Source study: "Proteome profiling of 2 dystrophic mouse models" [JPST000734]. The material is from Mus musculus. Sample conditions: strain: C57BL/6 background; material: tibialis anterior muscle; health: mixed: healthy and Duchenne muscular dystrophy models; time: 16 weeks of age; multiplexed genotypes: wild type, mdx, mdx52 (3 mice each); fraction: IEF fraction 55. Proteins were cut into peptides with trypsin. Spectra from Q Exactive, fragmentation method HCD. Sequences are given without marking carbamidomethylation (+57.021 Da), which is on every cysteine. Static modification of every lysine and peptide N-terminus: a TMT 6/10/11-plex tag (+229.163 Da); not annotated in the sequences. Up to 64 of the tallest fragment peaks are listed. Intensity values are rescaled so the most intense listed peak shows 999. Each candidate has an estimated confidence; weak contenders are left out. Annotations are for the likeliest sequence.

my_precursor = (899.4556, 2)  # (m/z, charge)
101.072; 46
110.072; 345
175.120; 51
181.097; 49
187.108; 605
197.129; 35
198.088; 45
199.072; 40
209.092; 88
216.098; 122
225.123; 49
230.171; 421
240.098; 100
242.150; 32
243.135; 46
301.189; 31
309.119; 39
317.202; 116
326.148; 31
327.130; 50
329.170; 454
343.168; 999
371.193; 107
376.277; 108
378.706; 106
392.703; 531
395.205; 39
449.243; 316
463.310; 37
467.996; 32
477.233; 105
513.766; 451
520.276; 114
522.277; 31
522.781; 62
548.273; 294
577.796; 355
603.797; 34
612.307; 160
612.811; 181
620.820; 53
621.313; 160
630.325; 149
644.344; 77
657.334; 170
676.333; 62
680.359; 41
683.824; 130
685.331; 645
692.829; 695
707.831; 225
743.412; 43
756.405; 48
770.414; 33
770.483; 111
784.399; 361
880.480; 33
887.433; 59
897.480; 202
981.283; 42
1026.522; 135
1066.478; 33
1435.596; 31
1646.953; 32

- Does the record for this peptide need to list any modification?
  Negative.

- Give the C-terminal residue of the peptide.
  Alanine (A).

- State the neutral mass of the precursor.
  Take the m/z, subtract 1.00728, multiply what remains by 2, and you get 1796.897 Da.

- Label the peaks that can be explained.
  685.33 b4 | 187.11 y2 | 513.77 b7++ | 230.17 intact tag | 784.40 b5 | 577.80 b8++ | 110.07 immonium H | 449.24 a2 | 548.27 b3 | 897.48 b6 | 612.81 b9-H2O++ 13C | 657.33 a4 | 621.31 b9++ | 612.31 b9-H2O++ | 1026.52 b7 | 216.10 internal-QS | 317.20 b1 | 520.28 a3 | 371.19 internal-LEQ | 477.23 b2 | 676.33 b10-H2O++ | 225.12 internal-LE-H2O | 756.41 a5 | 243.14 internal-LE | 101.07 immonium Q | 198.09 internal-QS-H2O | 242.15 internal-QL

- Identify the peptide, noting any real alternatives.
  SCAHVLEQSQLEPA
How sure: almost certain, 99%
Runners-up: none

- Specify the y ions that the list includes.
  y2.

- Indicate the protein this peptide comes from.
  ADAMTS-like protein 4 (Adamtsl4, Q80T21), residues 1023 to 1036.

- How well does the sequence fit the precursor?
  Calculated m/z: 899.4538; error: +2.0 ppm.